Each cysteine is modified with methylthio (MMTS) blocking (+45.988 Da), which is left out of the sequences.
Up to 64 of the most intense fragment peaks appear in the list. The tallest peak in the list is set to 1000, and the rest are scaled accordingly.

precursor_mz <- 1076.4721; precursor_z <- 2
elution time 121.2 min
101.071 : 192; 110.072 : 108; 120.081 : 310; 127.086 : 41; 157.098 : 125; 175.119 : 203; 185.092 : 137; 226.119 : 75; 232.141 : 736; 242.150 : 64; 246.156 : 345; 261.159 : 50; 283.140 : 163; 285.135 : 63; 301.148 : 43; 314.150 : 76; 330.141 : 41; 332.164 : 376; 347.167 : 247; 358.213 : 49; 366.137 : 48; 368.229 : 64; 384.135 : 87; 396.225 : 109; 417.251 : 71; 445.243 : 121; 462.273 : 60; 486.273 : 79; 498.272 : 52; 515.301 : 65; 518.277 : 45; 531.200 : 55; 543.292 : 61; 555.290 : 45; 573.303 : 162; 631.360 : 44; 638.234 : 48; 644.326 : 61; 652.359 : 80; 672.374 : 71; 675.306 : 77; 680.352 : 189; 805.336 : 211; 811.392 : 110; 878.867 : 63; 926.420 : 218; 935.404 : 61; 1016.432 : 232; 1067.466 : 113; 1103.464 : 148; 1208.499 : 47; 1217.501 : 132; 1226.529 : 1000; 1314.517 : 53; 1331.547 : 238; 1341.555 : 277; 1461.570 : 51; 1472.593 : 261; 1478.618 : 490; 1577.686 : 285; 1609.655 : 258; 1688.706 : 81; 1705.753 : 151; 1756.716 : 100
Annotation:
mz,ion
101.071,imm(Q)
110.072,imm(H)
120.081,imm(F)
127.086,a2+
157.098,internal PS-CO
175.119,y1+
185.092,internal PS
226.119,internal PQ
242.150,internal QL
246.156,y2+
261.159,internal LF
283.140,b3+
285.135,internal FH
368.229,a4+
384.135,internal HMD
396.225,b4+
486.273,internal PQLF
515.301,a5+
531.200,internal FHMD
543.292,b5+
638.234,y5+
652.359,a6+
680.352,b6+
805.336,y14++
811.392,b7+
878.867,y15++
926.420,b8+
935.404,y16++
1067.466,p-H2O++
1226.529,y11+
1341.555,y12+
1472.593,y13+
1609.655,y14+
1756.716,y15+
Top candidate: GPQLFHMDPSGTFVQCDAR
How sure: 99%
Mods: only the fixed ones
Share of listed intensity explained: 55%
Bond coverage: 9 of 18
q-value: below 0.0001
Measured neutral mass: 2150.930 Da
Stretches of unproven order: G1-Q3, P9-V14, Q15-D17

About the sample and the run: The sample material stems from Gallus gallus. Proteins were proteolysed with trypsin. MS/MS acquired on Q Exactive.